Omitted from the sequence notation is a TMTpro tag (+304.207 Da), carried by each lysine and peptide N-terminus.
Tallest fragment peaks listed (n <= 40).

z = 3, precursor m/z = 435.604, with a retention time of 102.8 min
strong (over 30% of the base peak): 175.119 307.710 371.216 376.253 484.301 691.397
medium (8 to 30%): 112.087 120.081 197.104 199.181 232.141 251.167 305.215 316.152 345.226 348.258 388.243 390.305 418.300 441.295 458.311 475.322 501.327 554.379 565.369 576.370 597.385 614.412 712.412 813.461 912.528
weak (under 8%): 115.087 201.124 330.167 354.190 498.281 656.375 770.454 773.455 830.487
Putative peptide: AVTDLLGRR (high)
Mods: only the fixed ones
Bond coverage: 7 of 8
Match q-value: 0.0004
From protein: Actin nucleation-promoting factor WASL (Wasl, Q91YD9)
Precursor neutral mass: 1303.790 Da
Fragment matches:
mz,ion
112.09,immonium R-NH3
175.12,y1
201.12,int. VT
251.17,y4 2+
305.22,cleaved tag
307.71,y5 2+
316.15,int. VTD
330.17,int. TDL
348.26,a1
371.22,y3-NH3
376.25,b1
388.24,y3
475.32,b2
484.30,y4-NH3
501.33,y4
576.37,b3
597.39,y5-NH3
614.41,y5
691.40,b4
712.41,y6-NH3
813.46,y7-NH3
830.49,y7
912.53,y8-NH3

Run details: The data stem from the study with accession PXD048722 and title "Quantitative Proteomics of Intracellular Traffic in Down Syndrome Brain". Organism(s): Mus musculus. Experimental condition: strain: Ts65Dn x B6C3F1 offspring; material: cerebral cortex synaptic fraction; extract: Triton-insoluble synaptic fraction. The peptides result from digestion with trypsin. Spectrometer: Orbitrap Fusion.